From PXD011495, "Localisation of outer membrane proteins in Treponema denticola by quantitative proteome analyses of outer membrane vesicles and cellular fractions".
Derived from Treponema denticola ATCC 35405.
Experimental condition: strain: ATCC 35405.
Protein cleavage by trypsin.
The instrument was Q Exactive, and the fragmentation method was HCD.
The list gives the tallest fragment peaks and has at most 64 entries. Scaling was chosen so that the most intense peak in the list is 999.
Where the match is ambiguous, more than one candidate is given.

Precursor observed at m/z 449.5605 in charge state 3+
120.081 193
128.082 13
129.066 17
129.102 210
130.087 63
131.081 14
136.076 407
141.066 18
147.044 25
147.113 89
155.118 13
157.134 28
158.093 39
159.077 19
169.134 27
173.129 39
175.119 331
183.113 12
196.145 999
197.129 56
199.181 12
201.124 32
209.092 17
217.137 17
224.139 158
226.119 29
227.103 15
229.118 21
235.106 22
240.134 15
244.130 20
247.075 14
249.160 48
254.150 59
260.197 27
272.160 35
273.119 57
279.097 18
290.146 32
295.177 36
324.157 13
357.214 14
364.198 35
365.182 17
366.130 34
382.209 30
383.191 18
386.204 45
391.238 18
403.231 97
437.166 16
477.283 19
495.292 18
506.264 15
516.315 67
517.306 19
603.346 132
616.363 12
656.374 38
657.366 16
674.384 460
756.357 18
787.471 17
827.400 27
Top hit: YLDKASYDMIK
Estimated probability: 99%
Elemental formula: C61H95N13O19S
Intensity explained: 21%
Bond coverage: 6 of 10
From protein: Membrane lipoprotein TmpC, putative (TDE_1950, Q73LB5)
Identified fragments:
Y immonium 136.076
y_1-H2O 129.102
y_1 147.113
y_1-NH3 130.087
a_2 249.160
y_7 827.400
y_2 260.197
y_3 391.238
y_6 756.357
y_4 506.264